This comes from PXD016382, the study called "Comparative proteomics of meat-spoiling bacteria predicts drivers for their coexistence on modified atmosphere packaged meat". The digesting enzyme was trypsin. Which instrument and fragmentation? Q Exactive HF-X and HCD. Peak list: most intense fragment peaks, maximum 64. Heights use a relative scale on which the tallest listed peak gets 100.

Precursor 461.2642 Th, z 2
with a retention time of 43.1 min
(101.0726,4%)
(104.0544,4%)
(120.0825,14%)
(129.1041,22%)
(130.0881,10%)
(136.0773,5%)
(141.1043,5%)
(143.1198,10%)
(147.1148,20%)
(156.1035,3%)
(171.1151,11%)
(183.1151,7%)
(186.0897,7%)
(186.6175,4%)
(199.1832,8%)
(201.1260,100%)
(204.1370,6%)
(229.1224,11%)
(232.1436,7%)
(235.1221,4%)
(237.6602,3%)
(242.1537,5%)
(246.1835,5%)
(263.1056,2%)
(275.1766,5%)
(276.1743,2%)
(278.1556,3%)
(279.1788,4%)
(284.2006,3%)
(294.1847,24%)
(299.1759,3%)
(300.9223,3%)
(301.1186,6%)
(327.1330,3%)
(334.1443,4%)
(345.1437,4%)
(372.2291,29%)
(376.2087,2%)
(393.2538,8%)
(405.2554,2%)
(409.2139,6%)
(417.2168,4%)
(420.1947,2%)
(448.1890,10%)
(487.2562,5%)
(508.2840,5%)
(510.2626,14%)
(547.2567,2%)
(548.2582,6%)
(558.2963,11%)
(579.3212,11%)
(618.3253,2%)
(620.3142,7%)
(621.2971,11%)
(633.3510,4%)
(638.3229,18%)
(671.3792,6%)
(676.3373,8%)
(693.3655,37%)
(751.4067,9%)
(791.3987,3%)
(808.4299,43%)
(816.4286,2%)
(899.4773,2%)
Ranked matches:
1. LGIQTDFK: secure
Formula: C42H68N10O13; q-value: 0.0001; Species: Leuconostoc gasicomitatum; Neutral mass: 920.514 Da; Stretches of unproven order: none
Assignments:
101.0726 → immonium Q
120.0825 → immonium F
129.1041 → y1-H2O
130.0881 → y1-NH3
143.1198 → a2
147.1148 → y1
171.1151 → b2
276.1743 → y2-H2O
284.2006 → b3
294.1847 → y2
299.1759 → GIQ internal
327.1330 → QTD-H2O internal
345.1437 → QTD internal
376.2087 → y6++
409.2139 → y3
510.2626 → y4
620.3142 → y5-H2O
621.2971 → y5-NH3
638.3229 → y5
751.4067 → y6
791.3987 → y7-NH3
808.4299 → y7